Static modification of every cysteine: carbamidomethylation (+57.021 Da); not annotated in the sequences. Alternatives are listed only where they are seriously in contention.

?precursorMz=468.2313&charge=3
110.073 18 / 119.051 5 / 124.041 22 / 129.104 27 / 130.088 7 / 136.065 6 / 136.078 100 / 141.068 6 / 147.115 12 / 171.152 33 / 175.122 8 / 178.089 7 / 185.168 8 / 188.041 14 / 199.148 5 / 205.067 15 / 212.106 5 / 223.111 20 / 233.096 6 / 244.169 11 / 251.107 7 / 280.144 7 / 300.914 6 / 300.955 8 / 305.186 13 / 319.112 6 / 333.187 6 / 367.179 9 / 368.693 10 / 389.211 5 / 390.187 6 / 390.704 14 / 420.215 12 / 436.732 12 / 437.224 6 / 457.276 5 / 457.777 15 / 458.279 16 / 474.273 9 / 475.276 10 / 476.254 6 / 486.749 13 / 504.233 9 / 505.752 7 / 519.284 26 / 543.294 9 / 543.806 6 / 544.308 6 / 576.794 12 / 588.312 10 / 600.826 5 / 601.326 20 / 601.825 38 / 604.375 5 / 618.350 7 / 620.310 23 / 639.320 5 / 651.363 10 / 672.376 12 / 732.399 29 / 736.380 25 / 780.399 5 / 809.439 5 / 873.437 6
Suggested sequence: YSAAHHPFTM[+15.9949]PK
Conf.: secure, 99%
Alternatives: n/a
Modified residues: oxidation on M10
Theoretical neutral mass: 1401.6500 Da
Mass error: +15.7 ppm
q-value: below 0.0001
Peaks accounted for:
110.073 18 H immonium / 119.051 5 ? / 124.041 22 ? / 129.104 27 y1-H2O / 130.088 7 y1-NH3 / 136.065 6 ? / 136.078 100 Y immonium / 141.068 6 ? / 147.115 12 y1 / 171.152 33 ? / 175.122 8 ? / 178.089 7 ? / 185.168 8 ? / 188.041 14 ? / 199.148 5 ? / 205.067 15 ? / 212.106 5 ? / 223.111 20 a2 / 233.096 6 b2-H2O / 244.169 11 y2 / 251.107 7 b2 / 280.144 7 internal AAH / 300.914 6 ? / 300.955 8 ? / 305.186 13 ? / 319.112 6 ? / 333.187 6 ? / 367.179 9 internal SAAH / 368.693 10 y6(2+) / 389.211 5 ? / 390.187 6 ? / 390.704 14 ? / 420.215 12 ? / 436.732 12 ? / 437.224 6 y7(2+) / 457.276 5 ? / 457.777 15 ? / 458.279 16 ? / 474.273 9 ? / 475.276 10 ? / 476.254 6 ? / 486.749 13 ? / 504.233 9 ? / 505.752 7 y8(2+) / 519.284 26 ? / 543.294 9 ? / 543.806 6 ? / 544.308 6 ? / 576.794 12 y10(2+) / 588.312 10 y11-CH4SO(2+) / 600.826 5 ? / 601.326 20 ? / 601.825 38 ? / 604.375 5 ? / 618.350 7 ? / 620.310 23 y11(2+) / 639.320 5 y5 / 651.363 10 ? / 672.376 12 y6-CH4SO / 732.399 29 ? / 736.380 25 y6 / 780.399 5 ? / 809.439 5 y7-CH4SO / 873.437 6 y7
Further peaks fit a co-eluting peptide: GM[+15.9949]NVVDTGK/2 at m/z 468.73, with 205.067 (b2) | 305.186 (y3) | 319.112 (b3) | 420.215 (y4) | 519.284 (y5) | 618.350 (y6) | 732.399 (y7)

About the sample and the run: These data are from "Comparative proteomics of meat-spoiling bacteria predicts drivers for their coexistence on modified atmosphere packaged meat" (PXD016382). Conditions of this sample: material: bacterial cells; medium: meat simulation medium; time: exponential growth phase. Digestion: trypsin. Mass spectrometer: Q Exactive HF-X. Fragmentation method: HCD.